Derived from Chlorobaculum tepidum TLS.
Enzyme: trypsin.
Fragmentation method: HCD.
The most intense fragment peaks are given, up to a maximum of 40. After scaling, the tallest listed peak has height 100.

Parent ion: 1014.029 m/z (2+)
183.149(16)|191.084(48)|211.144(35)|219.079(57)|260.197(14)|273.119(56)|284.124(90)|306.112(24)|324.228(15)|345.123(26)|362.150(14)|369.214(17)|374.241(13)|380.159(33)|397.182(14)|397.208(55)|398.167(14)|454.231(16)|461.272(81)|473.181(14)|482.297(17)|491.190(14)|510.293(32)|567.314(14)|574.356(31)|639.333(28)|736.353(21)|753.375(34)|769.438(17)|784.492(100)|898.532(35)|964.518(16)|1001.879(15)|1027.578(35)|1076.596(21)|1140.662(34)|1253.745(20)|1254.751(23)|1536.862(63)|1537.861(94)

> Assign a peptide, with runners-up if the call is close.
SMSGQPGEIIENPIISNLK [99%]

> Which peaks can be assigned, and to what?
260.197 is y2, 374.241 is y3, 461.272 is y4, 574.356 is y5, 784.492 is y7, 898.532 is y8, 1027.578 is y9, 1140.662 is y10, 1253.745 is y11, 1536.862 is y14, 219.079 is b2, 306.112 is b3, 491.190 is b5, 345.123 is b4-H2O, 473.181 is b5-H2O, 191.084 is a2, 183.149 is internal PI-CO, 211.144 is internal PI, 273.119 is internal SGQ, 284.124 is internal PGE, 324.228 is internal PII, 397.208 is internal PGEI, 454.231 is internal IENP, 510.293 is internal PGEII, 639.333 is internal PGEIIE, 1254.751 is y11 M+1, 1537.861 is y14 M+1